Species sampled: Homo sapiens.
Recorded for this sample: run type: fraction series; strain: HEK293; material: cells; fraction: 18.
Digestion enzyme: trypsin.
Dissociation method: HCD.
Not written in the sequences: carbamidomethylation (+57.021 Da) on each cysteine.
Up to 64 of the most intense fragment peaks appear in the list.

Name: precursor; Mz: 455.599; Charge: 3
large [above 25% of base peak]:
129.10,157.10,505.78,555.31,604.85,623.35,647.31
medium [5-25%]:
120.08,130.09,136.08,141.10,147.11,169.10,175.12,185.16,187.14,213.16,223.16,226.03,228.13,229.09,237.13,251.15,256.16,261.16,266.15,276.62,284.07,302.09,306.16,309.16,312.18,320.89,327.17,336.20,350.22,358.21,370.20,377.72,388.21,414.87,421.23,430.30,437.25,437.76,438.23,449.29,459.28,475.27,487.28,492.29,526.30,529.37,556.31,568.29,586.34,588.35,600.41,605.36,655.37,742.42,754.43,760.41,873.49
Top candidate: (carb)-IVVHLHPAPPNK - very strong, 99%
PTMs: carbamylation on the N-terminus
Elemental formula: C63H101N19O15
Matched intensity: 63%
Ion assignments: a1 129.10; y1-NH3 130.09; internal-PA-CO 141.10; y1 147.11; b1 157.10; internal-PA 169.10; internal-HL-CO 223.16; y4^2+ 228.13; internal-VH 237.13; internal-HL 251.15; b2 256.16; y2 261.16; internal-PAP 266.15; internal-HPA 306.16; internal-PPN 309.16; y6^2+ 312.18; internal-VVH 336.20; internal-VHL 350.22; y3 358.21; internal-HLH 388.21; y8^2+ 437.25; y4-NH3 438.23; internal-VVHL 449.29; internal-VHLH 487.28; b4 492.29; y9^2+ 505.78; y5 526.30; y10^2+ 555.31; y11^2+ 604.85; y6 623.35; y7 760.41; y8 873.49